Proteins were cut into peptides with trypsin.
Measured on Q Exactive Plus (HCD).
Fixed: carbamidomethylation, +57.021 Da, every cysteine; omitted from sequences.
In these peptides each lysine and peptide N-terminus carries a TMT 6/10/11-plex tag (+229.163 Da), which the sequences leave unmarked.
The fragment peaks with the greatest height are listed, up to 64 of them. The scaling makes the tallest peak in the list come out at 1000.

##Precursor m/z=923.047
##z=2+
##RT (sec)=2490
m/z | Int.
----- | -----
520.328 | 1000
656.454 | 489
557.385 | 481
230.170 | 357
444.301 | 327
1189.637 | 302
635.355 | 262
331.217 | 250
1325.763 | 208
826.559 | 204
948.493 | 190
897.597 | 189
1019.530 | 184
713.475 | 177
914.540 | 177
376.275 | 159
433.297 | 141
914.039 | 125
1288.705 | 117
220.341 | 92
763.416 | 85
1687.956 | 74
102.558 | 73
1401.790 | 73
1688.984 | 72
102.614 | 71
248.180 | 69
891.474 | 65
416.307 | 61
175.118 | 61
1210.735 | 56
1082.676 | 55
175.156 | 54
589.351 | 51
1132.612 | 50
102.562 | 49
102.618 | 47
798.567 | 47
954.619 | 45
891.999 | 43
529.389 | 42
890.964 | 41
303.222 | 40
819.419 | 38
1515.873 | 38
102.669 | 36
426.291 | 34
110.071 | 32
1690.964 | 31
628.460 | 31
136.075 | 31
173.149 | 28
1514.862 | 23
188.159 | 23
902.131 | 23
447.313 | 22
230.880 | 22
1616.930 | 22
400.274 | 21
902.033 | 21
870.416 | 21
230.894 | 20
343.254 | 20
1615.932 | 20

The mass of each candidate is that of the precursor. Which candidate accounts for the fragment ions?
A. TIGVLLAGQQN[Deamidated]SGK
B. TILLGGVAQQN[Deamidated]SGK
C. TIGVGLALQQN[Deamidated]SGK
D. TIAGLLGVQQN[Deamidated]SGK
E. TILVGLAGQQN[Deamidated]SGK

Candidate E, TILVGLAGQQN[Deamidated]SGK. Count of matched b and y ions: 20 for A, 16 for B, 14 for C, 14 for D and 24 for E.

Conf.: 99%
What each peak is: 230.170: whole tag | 303.222: a1 | 331.217: b1 | 376.275: y1 | 416.307: a2 | 426.291: b2-H2O | 433.297: y2 | 444.301: b2 | 520.328: y3 | 529.389: a3 | 557.385: b3 | 628.460: a4 | 635.355: y4 | 656.454: b4 | 713.475: b5 | 763.416: y5 | 798.567: a6 | 826.559: b6 | 891.474: y6 | 897.597: b7 | 914.039: prec-H2O++ | 914.540: prec-NH3++ | 948.493: y7 | 954.619: b8 | 1019.530: y8 | 1082.676: b9 | 1132.612: y9 | 1189.637: y10 | 1210.735: b10 | 1288.705: y11 | 1325.763: b11 | 1401.790: y12 | 1514.862: y13 | 1515.873: y13 13C